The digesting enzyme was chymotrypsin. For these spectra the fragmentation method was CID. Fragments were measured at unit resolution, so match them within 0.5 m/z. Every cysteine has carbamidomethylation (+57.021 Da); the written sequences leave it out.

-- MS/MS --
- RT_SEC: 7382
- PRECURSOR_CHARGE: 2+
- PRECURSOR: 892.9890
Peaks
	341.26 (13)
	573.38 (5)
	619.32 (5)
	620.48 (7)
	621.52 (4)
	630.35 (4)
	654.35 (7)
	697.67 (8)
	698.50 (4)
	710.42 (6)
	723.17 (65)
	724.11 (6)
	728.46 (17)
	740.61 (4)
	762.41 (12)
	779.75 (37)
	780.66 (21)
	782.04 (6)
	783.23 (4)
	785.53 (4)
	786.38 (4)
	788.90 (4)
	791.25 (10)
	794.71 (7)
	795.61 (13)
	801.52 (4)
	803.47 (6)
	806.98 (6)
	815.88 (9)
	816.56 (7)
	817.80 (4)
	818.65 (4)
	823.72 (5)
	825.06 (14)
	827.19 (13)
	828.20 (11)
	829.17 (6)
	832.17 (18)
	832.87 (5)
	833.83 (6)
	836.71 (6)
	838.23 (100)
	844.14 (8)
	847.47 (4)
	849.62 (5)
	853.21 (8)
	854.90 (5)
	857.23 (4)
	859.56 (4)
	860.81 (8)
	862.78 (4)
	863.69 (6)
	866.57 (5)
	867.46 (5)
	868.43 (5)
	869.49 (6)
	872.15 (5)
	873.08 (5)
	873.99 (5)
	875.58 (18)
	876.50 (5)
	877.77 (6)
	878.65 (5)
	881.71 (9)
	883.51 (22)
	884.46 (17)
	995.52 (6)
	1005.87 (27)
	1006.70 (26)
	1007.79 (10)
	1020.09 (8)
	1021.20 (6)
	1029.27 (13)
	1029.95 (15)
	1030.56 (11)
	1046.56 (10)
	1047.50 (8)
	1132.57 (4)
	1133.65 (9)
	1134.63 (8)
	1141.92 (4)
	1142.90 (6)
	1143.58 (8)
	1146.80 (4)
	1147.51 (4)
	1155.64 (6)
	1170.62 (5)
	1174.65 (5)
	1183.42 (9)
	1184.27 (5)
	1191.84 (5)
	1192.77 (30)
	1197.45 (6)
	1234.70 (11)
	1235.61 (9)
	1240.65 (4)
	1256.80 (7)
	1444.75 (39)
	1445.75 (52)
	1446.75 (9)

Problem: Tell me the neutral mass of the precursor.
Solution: 1783.963 Da [(m/z − 1.00728) × 2].

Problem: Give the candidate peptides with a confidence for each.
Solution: NLLPITSYPRPQVTW
ID confidence: firm, 99%
Alternative assignments: none found

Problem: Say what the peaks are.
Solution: 341.26 -> b3+; 630.35 -> y5+; 723.17 -> y12++; 779.75 -> y13++; 786.38 -> y6+; 791.25 -> b14++; 827.19 -> y14-H2O++; 866.57 -> y7-NH3+; 883.51 -> y7+; 1046.56 -> y8+; 1047.50 -> y8+ iso1; 1133.65 -> y9+; 1155.64 -> b10+; 1234.70 -> y10+ or b11-H2O+; 1444.75 -> y12+

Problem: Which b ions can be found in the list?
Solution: b3, b10 and b14.

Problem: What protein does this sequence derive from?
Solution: Protein sidekick-1 (SDK1, Q7Z5N4), residues 211 to 225.

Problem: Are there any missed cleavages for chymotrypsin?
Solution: The chain stayed uncut after L2, which makes 1.

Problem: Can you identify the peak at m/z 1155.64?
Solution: For m/z 1155.64, the assignment is b10+: the first 10 residues (NLLPITSYPR), charge 1+.